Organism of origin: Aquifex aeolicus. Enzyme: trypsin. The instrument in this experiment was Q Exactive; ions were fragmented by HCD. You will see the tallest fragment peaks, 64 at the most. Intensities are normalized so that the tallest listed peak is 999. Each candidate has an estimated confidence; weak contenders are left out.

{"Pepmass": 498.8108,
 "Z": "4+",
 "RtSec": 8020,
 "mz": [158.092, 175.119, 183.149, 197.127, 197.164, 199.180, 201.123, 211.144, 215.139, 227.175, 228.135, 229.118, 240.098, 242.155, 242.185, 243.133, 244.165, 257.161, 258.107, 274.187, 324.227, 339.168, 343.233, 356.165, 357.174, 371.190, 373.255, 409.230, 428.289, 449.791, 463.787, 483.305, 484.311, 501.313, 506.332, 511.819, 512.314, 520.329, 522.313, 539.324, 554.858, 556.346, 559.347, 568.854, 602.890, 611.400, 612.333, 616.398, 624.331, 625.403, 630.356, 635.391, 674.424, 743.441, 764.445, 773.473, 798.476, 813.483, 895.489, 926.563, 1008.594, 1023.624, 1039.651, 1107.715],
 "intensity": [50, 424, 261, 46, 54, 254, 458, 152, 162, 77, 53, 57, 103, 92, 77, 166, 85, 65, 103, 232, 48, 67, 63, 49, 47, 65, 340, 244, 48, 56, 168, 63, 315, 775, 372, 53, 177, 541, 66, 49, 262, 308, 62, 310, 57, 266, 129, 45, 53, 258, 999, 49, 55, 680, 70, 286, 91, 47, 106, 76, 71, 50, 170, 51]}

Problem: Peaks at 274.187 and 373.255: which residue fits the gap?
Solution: It works out to 99.068, which fits valine (V) (residue mass 99.068).

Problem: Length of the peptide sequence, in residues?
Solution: Number of residues: 17.

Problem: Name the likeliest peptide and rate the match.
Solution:
- KITNVKELLPILEQVVR | confident

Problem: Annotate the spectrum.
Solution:
- 158.09: y1-NH3
- 175.12: y1
- 183.15: int LP-CO
- 197.13: int IT-H2O
- 199.18: int LL-CO
- 211.14: int LP
- 215.14: int IT
- 227.18: int LL
- 228.14: int QV
- 240.10: int EQ-H2O
- 242.19: b2
- 243.13: int EL
- 257.16: y2-NH3
- 258.11: int EQ
- 274.19: y2
- 324.23: int LLP
- 339.17: int EQV-H2O
- 343.23: b3
- 357.17: int EQV
- 371.19: int LEQ
- 373.26: y3
- 463.79: b8++
- 483.31: y4-H2O
- 484.31: int KELL
- 501.31: y4
- 511.82: b9-NH3++
- 520.33: b9++
- 539.32: b5-NH3
- 556.35: b5
- 568.85: b10++
- 625.40: b11++
- 630.36: y5
- 743.44: y6
- 813.48: b7
- 926.56: b8
- 1039.65: b9

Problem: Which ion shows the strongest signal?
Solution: The m/z 630.356 peak is y5, meaning the last 5 residues (EQVVR), charge 1+.

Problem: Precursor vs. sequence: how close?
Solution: Compared with the calculated m/z (498.8109), the error amounts to -0.1 ppm.